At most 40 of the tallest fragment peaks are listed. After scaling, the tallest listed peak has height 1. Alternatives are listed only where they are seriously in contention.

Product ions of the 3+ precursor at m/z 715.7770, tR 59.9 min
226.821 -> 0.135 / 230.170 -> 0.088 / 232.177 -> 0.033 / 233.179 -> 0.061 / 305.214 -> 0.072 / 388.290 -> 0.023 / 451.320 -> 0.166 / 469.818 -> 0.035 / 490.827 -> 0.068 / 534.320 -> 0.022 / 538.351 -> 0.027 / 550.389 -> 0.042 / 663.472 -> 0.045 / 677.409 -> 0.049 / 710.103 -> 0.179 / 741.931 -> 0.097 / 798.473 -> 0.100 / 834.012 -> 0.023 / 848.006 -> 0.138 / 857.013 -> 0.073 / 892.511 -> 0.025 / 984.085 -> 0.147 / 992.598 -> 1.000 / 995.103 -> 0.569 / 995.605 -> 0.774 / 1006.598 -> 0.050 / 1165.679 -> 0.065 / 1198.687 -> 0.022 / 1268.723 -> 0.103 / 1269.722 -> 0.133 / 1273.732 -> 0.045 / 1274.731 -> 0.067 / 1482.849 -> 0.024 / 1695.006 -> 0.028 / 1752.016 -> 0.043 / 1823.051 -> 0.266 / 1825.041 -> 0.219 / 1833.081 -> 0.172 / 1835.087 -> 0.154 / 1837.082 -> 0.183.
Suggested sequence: [+304.2071]-SK[+304.2071]RPFEELVK[+304.2071]
Certainty: 0.99
Next best: none found
Modified residues: a TMTpro tag on the N-terminus, a TMTpro tag on K2 and a TMTpro tag on K10; Calculated monoisotopic mass: 2144.3139 Da; Explained intensity: 19%; Bonds covered: 5 of 9; Protein: peptidylprolyl isomerase (ppiD, Q6MRQ5); Taxon: Bdellovibrio bacteriovorus; Measured neutral mass: 2144.309 Da
Fragment annotation: 305.214 is tag ion, 451.320 is y1, 490.827 is b3^2, 550.389 is y2, 663.472 is y3, 677.409 is b6^2, 710.103 is precursor-17^3, 741.931 is b7^2, 798.473 is b8^2, 848.006 is b9^2, 1165.679 is y7, 1482.849 is b7, 1695.006 is b9

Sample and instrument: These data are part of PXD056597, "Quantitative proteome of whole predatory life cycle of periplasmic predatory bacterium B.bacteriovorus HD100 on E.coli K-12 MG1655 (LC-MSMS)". Origin (species): Bdellovibrio bacteriovorus HD100. Peptides were produced with trypsin as the protease. For these measurements the instrument was Orbitrap Fusion Lumos.